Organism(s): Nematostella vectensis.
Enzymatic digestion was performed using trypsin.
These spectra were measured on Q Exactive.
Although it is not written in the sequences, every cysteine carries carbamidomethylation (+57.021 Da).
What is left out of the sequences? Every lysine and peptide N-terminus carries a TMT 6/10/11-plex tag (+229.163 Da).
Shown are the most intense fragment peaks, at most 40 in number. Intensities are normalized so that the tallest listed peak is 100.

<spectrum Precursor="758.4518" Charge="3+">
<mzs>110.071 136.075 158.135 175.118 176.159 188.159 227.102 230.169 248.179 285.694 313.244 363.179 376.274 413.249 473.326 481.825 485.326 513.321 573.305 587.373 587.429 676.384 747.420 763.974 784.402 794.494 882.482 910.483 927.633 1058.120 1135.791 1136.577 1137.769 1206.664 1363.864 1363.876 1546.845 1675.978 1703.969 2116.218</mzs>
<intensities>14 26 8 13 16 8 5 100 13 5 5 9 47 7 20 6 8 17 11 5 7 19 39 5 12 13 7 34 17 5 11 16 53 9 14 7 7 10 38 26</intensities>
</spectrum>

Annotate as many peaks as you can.
136.08 imm Y, 227.10 int(PE), 230.17 tag ion, 285.69 y3 2+, 376.27 y1, 473.33 y2, 485.33 a3, 513.32 b3, 676.38 b4, 747.42 b5, 763.97 y9 2+, 794.49 int(PEPLK), 882.48 a6, 910.48 b6, 927.63 y4, 1136.58 b8, 1137.77 y6, 1363.88 y8, 1675.98 a11, 1703.97 b11

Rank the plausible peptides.
PSVYAYPEPLKPPK
Chance of being right: 99%
Alternative assignments: nothing close

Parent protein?
26S proteasome non-ATPase regulatory subunit 1 (NEMVEDRAFT_v1g193603, A7SUA4), residues 818 to 831.